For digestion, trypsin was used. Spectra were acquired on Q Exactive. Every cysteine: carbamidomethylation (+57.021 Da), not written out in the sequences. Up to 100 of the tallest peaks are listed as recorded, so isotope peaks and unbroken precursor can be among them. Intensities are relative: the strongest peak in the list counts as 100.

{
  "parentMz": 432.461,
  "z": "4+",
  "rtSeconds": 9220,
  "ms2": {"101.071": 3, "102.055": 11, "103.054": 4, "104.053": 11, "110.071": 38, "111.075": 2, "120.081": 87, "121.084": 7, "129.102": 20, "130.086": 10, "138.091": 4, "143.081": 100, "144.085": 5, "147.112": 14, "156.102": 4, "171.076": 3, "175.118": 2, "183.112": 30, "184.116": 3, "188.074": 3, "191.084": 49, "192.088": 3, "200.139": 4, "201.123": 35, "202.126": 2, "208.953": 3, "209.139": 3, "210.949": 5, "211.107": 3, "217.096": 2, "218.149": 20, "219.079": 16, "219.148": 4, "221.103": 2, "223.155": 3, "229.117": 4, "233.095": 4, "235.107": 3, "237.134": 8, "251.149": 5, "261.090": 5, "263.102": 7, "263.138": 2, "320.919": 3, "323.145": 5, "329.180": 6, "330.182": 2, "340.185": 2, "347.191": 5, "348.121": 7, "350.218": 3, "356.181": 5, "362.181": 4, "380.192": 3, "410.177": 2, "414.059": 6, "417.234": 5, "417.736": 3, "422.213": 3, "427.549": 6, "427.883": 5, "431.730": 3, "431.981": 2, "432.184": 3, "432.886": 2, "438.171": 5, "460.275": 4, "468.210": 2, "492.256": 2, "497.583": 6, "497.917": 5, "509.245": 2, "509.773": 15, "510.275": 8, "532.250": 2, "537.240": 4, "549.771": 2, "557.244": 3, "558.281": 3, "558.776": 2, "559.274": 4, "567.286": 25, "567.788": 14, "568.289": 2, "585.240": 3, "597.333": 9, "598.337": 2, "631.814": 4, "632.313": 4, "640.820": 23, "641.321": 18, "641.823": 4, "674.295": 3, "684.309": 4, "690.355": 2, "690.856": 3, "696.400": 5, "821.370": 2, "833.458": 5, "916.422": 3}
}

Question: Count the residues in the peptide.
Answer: A total of 15 residues.

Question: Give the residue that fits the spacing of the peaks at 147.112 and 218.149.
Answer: The residue mass of alanine (A) is 71.037, which matches the gap of 71.037.

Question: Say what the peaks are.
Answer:
101.071: imm(Q)
102.055: imm(E)
104.053: imm(M)
110.071: imm(H)
111.075: imm(H) 13C
120.081: imm(F)
121.084: imm(F) 13C
129.102: y1-H2O
130.086: y1-NH3
147.112: y1
191.084: a2
192.088: a2 13C
200.139: y2-H2O
201.123: y2-NH3
202.126: y2-NH3 13C
209.139: HV-CO internal
211.107: EV-H2O internal
218.149: y2
219.079: b2
223.155: HL-CO internal
229.117: EV internal
233.095: ME-CO internal
235.107: FD-CO internal
237.134: HV internal
251.149: HL internal
261.090: ME internal
263.102: FD internal
323.145: GQH internal
329.180: y3-H2O
330.182: y3-H2O 13C
340.185: y9+++
347.191: y3
348.121: b3
350.218: VHL internal
362.181: HLE-H2O internal
380.192: HLE internal
417.234: y7++
417.736: y7++ 13C
422.213: GQHV internal
427.549: y11+++
427.883: y11+++ 13C
438.171: DGQH internal
460.275: y4
509.773: y9++
510.275: y9++ 13C
558.281: y10-H2O++
558.776: y10-NH3++
567.286: y10++
567.788: y10++ 13C
568.289: y10++ 13C2
597.333: y5
598.337: y5 13C
631.814: y11-H2O++
632.313: y11-H2O++ 13C
640.820: y11++
641.321: y11++ 13C
641.823: y11++ 13C2
690.355: y12++
690.856: y12++ 13C
696.400: y6
833.458: y7

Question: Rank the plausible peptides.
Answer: SMEVFDGQHVHLEAK
How sure: 99%

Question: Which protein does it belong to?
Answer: Prion-like-, putative (Bma-ketn-1, A0A4E9FQM8), residues 1014 to 1028.

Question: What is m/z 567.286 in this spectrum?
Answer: m/z 567.286 represents y10++, namely the last 10 residues (DGQHVHLEAK), charge 2+.

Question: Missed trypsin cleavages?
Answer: No, none.

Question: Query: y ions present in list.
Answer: y1, y2, y3, y4, y5, y6, y7, y9, y10, y11 and y12.